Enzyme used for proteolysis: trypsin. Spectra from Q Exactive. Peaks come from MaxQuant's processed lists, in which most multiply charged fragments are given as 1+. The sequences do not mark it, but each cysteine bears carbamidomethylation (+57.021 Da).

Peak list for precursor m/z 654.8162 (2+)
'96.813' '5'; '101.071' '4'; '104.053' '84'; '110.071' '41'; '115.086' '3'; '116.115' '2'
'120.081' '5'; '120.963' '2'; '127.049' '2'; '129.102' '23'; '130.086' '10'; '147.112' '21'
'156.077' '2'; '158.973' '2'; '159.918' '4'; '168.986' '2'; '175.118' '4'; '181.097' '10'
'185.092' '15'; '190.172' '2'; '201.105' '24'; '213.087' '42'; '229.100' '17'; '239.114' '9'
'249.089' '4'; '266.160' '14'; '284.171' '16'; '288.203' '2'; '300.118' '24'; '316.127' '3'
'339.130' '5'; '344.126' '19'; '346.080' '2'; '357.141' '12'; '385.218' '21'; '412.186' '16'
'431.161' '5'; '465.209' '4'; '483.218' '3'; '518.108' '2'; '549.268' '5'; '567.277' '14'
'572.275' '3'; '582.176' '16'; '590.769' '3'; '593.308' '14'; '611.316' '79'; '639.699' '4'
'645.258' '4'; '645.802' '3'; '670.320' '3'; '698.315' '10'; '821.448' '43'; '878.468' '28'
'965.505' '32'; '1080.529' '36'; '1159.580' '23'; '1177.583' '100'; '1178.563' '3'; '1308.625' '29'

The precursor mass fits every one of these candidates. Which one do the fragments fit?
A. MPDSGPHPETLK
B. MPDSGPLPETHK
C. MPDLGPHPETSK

Choice B (MPDSGPLPETHK). Matched b and y fragment ions: 9 for A, 13 for B and 6 for C.

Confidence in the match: confident
Ion assignments: y1 (147.112) | y2 (284.171) | y3 (385.218) | y5 (611.316) | y7 (821.448) | y8 (878.468) | y9 (965.505) | y10 (1080.529) | y11 (1177.583) | b2 (229.100) | b3 (344.126) | b4 (431.161) | b7 (698.315) | y1-H2O (129.102) | y1-NH3 (130.086) | y2-H2O (266.160) | y5-H2O (593.308) | y11-H2O (1159.580) | a2 (201.105) | a7 (670.320) | prec (1308.625) | internal PD-CO (185.092) | internal PD (213.087) | internal TH (239.114) | internal PDS (300.118) | internal PDSG (357.141) | internal PETH (465.209) | internal PDSGPL (567.277) | immonium M (104.053) | immonium H (110.071)